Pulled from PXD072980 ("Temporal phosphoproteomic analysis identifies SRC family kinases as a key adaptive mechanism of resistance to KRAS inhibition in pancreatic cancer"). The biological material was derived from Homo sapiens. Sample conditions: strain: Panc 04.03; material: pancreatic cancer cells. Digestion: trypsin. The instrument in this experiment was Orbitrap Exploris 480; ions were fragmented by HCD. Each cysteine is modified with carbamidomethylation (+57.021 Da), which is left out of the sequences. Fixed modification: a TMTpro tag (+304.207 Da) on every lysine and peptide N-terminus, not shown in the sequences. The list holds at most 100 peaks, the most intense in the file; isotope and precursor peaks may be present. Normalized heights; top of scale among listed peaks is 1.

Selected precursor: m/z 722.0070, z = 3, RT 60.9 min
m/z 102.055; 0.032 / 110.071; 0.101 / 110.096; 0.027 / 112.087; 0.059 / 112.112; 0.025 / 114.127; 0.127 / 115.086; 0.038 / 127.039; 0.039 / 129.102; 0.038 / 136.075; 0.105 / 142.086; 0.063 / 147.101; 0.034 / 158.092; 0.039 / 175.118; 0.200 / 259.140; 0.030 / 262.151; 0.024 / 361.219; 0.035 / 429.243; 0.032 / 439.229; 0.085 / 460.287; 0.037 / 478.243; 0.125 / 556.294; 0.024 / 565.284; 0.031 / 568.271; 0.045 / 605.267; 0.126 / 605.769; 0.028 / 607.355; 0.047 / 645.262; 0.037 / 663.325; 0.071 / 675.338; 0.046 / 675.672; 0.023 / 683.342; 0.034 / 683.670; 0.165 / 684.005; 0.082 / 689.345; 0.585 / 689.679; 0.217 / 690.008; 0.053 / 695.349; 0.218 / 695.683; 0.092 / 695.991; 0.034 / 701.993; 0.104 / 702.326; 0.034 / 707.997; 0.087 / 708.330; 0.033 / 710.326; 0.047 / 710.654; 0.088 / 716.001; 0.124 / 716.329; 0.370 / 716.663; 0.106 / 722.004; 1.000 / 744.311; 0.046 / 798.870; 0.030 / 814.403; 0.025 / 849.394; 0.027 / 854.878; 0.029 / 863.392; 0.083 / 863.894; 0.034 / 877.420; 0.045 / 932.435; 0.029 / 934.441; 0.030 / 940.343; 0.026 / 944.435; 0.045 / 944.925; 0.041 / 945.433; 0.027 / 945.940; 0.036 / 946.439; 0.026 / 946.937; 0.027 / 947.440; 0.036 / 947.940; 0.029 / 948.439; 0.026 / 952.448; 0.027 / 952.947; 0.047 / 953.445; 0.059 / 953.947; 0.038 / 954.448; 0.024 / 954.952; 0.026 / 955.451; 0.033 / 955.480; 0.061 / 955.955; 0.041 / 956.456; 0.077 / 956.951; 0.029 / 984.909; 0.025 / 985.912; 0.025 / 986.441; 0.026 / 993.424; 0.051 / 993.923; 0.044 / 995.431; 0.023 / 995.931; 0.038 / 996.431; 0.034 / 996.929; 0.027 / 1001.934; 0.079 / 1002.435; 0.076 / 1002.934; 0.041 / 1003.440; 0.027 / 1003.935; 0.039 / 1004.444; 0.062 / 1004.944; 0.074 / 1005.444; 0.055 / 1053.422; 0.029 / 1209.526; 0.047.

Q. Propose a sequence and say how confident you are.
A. SREYDRLY(+79.97)EEYTR
Posterior probability: 99%

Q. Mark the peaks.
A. 102.055 is imm. E, 112.087 is imm. R-NH3, 136.075 is imm. Y, 158.092 is y1-NH3, 175.118 is y1, 259.140 is y2-NH3, 439.229 is y3, 478.243 is b5^2, 556.294 is b6^2, 568.271 is y4, 605.267 is y8^2, 605.769 is y8^2 13C, 689.345 is prec-H3PO4^3, 689.679 is prec-H3PO4^3 13C, 690.008 is prec-H3PO4^3 13C2, 716.001 is prec-H2O^3, 716.329 is prec-NH3^3, 716.663 is prec-NH3^3 13C, 722.004 is prec^3, 744.311 is y10^2, 798.870 is b9^2, 854.878 is b10-NH3^2, 863.392 is b10^2, 863.894 is b10^2 13C, 940.343 is y6, 944.925 is b11^2, 945.433 is b11^2 13C, 945.940 is b11^2 13C2, 946.439 is b11^2 13C3, 955.480 is b5, 986.441 is b12-H2O^2, 1053.422 is y7, 1209.526 is y8

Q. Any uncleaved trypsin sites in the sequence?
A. The sequence shows 2: after R2 and R6.

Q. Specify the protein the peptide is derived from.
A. Phosphatidylinositol 3-kinase regulatory subunit alpha (PIK3R1, P27986), residues 460 to 472.